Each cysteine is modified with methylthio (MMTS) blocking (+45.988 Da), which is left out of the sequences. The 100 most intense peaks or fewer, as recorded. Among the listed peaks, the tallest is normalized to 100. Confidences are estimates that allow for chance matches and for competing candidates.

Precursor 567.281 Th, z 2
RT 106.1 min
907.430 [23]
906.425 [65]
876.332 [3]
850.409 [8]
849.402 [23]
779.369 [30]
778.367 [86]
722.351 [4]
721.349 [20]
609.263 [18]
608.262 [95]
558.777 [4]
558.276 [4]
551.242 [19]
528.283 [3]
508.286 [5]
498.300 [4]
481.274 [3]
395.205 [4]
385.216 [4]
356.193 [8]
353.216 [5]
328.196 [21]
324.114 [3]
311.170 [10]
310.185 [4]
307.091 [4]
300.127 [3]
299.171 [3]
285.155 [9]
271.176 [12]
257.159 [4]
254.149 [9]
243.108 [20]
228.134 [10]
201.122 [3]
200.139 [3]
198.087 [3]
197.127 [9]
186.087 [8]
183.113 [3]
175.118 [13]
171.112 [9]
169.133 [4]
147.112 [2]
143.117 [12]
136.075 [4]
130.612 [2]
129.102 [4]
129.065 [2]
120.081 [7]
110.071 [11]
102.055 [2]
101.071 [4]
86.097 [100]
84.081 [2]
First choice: GGIGAGLGGGLCR, 0.99
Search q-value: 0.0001; Protein: BTB/POZ domain-containing protein KCTD5 (KCTD5, Q9NXV2); Position in protein: 14-26; Observed mass: 1132.547 Da
Identified fragments:
- 175.118: y1
- 324.114: y2
- 551.242: y5
- 608.262: y6
- 721.349: y7
- 778.367: y8
- 849.402: y9
- 906.425: y10
- 228.134: b3
- 285.155: b4
- 356.193: b5
- 307.091: y2-NH3
- 395.205: b6-H2O
- 508.286: b7-H2O
- 200.139: a3
- 257.159: a4
- 328.196: a5
- 558.276: p-H2O 2+
- 101.071: internal-GA-CO
- 129.065: internal-GA
- 143.117: internal-GI-CO
- 171.112: internal-GI
- 186.087: internal-GAG
- 299.171: internal-GIGA
- 86.097: Imm-L/I
- 558.777: p-H2O 2+ isotope
- 609.263: y6 isotope
- 722.351: y7 isotope
- 779.369: y8 isotope
- 850.409: y9 isotope
- 907.430: y10 isotope

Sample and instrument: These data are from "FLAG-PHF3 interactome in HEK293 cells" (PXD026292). Sample species: Homo sapiens. The study identifies PHF3 as a reader of the phosphorylated RNA polymerase II C-terminal domain and a regulator of transcription and mRNA stability. This dataset maps the PHF3 interactome: FLAG-tagged PHF3 was transiently expressed in HEK293T cells and immunoprecipitated with anti-FLAG beads, with empty-vector immunoprecipitations as controls, across several independent experiments. Sample conditions: strain: HEK293T; material: cells (anti-FLAG immunoprecipitate); time: 48 h after transfection; extract: glycine eluate, trypsin digest. Protease: trypsin. The instrument in this experiment was Q Exactive; ions were fragmented by HCD.